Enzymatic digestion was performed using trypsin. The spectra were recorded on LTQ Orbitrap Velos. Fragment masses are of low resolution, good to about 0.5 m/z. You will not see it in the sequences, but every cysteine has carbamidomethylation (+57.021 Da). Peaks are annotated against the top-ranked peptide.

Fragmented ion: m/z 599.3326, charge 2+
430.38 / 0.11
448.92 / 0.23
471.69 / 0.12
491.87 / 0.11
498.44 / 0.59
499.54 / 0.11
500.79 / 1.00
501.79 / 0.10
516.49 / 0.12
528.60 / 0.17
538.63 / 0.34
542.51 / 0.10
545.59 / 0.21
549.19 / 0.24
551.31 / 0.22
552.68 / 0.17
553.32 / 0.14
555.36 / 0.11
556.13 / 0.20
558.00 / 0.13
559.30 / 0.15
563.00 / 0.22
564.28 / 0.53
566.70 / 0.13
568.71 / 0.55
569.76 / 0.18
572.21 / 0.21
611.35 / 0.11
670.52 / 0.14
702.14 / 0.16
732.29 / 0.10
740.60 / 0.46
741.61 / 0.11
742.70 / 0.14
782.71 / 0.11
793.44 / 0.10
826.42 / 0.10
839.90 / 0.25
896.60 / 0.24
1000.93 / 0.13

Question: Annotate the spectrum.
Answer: y4 = 498.44, y6 = 740.60, y10++ = 549.19, y8 = 896.60, y8++ = 448.92, y5 = 611.35, y4 13C = 499.54, y6 13C = 741.61

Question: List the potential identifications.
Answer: TTVGVELHVSR (0.99)

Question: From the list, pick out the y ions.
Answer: y4, y5, y6, y8 and y10.